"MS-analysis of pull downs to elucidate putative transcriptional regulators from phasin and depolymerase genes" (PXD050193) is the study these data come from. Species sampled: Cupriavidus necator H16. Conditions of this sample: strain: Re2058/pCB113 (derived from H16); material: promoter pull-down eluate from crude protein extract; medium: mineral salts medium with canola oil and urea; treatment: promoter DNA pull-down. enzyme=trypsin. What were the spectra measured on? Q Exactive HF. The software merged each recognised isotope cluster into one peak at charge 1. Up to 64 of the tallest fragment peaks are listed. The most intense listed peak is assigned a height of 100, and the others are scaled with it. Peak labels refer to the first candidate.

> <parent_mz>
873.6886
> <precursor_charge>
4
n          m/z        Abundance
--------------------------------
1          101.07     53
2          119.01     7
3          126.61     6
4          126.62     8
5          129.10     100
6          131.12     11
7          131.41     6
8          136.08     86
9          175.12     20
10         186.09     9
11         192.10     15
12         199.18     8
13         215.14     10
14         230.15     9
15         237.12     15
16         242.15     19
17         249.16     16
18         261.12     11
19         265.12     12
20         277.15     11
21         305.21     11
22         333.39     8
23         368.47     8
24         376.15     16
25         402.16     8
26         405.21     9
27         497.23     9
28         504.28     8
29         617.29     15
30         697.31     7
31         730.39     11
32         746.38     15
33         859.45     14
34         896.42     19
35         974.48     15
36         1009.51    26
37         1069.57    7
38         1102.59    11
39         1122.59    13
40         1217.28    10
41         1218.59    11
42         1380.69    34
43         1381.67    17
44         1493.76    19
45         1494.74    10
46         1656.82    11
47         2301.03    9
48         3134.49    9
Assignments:
175.12 y1 +R
405.21 y3 +TE
504.28 y4 +V
746.38 y6 +NQ
859.45 y7 +L
974.48 y8 +D
1102.59 y9 +K
1380.69 y11 +YD
1493.76 y12 +I
1656.82 y13 +Y
265.12 b2 +YT
896.42 b7
1009.51 b8 +L
1122.59 b9 +L
1494.74 b25++
237.12 a2
186.09 GQ internal
215.14 TL internal
230.15 TK internal
242.15 QL internal
249.16 LY-CO internal
261.12 PY internal
277.15 LY internal
376.15 PYD internal
617.29 PYDQL internal
101.07 immonium Q
136.08 immonium Y
Best candidate: YTKPYDQLLQADGQTLYIYDKDLNQVTER (prob. 0.99)
Formula: C156H239N39O52 | Precursor error: -0.1 ppm | Matched intensity: 64% | Organism: Cupriavidus necator | Observed mass: 3490.725 Da | Residues whose order the peaks leave open: Y1-T2, K3-Q7, Q10-L16, Y19-D20, N24-Q25, T27-E28